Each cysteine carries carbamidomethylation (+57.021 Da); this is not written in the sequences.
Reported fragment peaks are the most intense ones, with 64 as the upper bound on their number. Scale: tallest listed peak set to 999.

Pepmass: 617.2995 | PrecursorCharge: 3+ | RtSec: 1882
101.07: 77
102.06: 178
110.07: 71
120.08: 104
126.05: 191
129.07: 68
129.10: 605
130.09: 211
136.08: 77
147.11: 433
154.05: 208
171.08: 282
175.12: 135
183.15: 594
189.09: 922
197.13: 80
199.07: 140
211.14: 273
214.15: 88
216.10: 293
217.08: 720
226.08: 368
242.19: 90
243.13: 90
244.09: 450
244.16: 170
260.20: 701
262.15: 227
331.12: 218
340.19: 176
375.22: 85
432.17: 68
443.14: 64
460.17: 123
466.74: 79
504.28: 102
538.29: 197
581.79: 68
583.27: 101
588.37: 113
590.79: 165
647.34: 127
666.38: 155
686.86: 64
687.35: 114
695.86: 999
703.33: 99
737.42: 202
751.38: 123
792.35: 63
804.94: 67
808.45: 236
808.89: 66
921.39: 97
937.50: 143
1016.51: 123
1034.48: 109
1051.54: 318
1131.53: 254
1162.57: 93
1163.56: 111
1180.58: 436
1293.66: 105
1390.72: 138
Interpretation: SENEPIENEAAKYDLK
How sure: 0.99
Alternative assignments: none
Mods: none
Chemical formula: C79H124N20O31
Theoretical neutral mass: 1848.8741 Da
Precursor mass error: +1.4 ppm
Share of listed intensity explained: 79%
Precursor neutral mass: 1848.877 Da
Assigned peaks:
147.11 → y1
260.20 → y2
375.22 → y3
538.29 → y4
666.38 → y5
737.42 → y6
808.45 → y7
937.50 → y8
1051.54 → y9
1180.58 → y10
590.79 → y10^2
1293.66 → y11
647.34 → y11^2
1390.72 → y12
695.86 → y12^2
217.08 → b2
331.12 → b3
460.17 → b4
129.10 → y1-H2O
130.09 → y1-NH3
242.19 → y2-H2O
1162.57 → y10-H2O
1163.56 → y10-NH3
581.79 → y10-H2O^2
686.86 → y12-H2O^2
687.35 → y12-NH3^2
751.38 → y13-H2O^2
808.89 → y14-NH3^2
199.07 → b2-H2O
443.14 → b4-NH3
189.09 → a2
432.17 → a4
183.15 → internal-PI-CO
211.14 → internal-PI
216.10 → internal-EN-CO
226.08 → internal-EN-H2O
243.13 → internal-IE
244.09 → internal-EN
340.19 → internal-EPI
583.27 → internal-PIENE
102.06 → Imm-E
136.08 → Imm-Y

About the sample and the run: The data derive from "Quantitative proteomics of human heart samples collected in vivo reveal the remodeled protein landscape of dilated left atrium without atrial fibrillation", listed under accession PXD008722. The material is from Homo sapiens. Sample details: material: right atrium biopsy; clinical group: mitral valve regurgitation; fraction: 11. Protease for the digest: trypsin. The instrument in this experiment was Q Exactive; ions were fragmented by HCD.